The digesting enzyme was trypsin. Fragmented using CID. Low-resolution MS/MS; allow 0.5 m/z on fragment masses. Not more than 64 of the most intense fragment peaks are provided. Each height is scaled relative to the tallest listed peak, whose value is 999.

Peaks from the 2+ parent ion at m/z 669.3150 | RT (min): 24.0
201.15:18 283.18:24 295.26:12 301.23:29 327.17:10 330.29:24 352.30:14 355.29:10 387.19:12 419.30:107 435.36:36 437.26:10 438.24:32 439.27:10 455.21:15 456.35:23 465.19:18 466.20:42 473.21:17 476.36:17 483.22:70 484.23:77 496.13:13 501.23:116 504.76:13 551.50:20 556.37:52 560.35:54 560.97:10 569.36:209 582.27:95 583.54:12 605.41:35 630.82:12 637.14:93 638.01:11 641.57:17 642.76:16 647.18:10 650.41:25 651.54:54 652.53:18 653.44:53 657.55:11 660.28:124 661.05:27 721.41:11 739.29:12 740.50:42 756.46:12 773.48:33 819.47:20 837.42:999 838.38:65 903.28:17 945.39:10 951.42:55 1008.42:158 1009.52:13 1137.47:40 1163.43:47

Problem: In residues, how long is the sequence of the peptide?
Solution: Number of residues: 12.

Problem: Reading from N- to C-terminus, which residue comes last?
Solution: R (arginine).

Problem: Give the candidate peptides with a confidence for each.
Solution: {"SIEGNPSAM[Oxidation]M[Oxidation]IR": "very high"}

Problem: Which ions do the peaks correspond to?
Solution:
837.42 → y7
569.36 → y10++
1008.42 → y9
660.28 → prec-H2O++
501.23 → b5
419.30 → y7++
582.27 → y4
484.23 → b5-NH3
483.22 → b5-H2O
838.38 → y7 isotope
951.42 → y8
560.35 → y10-H2O++
653.44 → y5
1163.43 → b11
1137.47 → y10
435.36 → y3
330.29 → b3
819.47 → y7-H2O
1009.52 → y9 isotope

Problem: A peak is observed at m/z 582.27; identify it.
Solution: The peak at m/z 582.27 belongs to y4, i.e. the last 4 residues (MMIR), charge 1+.

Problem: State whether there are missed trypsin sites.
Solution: Zero.

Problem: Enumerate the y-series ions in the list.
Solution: y3, y4, y5, y7, y8, y9 and y10.

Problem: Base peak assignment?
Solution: What appears at m/z 837.42 is y7, namely the last 7 residues (PSAMMIR), charge 1+.